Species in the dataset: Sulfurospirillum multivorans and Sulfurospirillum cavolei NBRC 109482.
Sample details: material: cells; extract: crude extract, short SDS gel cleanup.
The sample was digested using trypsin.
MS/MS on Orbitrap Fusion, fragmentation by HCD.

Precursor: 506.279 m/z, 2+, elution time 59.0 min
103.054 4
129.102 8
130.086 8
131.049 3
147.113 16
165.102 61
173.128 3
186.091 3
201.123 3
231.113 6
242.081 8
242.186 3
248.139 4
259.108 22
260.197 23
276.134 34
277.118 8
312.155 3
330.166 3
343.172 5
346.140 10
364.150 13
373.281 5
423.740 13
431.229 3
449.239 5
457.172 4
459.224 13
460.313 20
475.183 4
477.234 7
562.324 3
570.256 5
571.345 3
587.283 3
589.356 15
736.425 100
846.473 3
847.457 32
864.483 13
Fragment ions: y1-H2O (129.102) | y1-NH3 (130.086) | y1 (147.113) | int(SI-CO) (173.128) | int(SI) (201.123) | y2-H2O (242.186) | a2 (248.139) | b2-NH3 (259.108) | y2 (260.197) | b2 (276.134) | int(FE) (277.118) | int(ESI-H2O) (312.155) | int(ESI) (330.166) | int(FES-H2O) (346.140) | int(FES) (364.150) | y3 (373.281) | y7-H2O++ (423.740) | y4 (460.313) | int(FESI) (477.234) | y5-H2O (571.345) | y5 (589.356) | y6 (736.425) | y7-H2O (846.473) | y7-NH3 (847.457) | y7 (864.483)
Possible sequences: {"FQFESILK": "near certain, 99%"}
PTMs: none
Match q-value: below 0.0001
Protein match: FeS oxidoreductase (SMUL_2096, A0AA86AMG8)
Species: Sulfurospirillum multivorans
Measured neutral mass: 1010.543 Da
Residues whose order the peaks leave open: none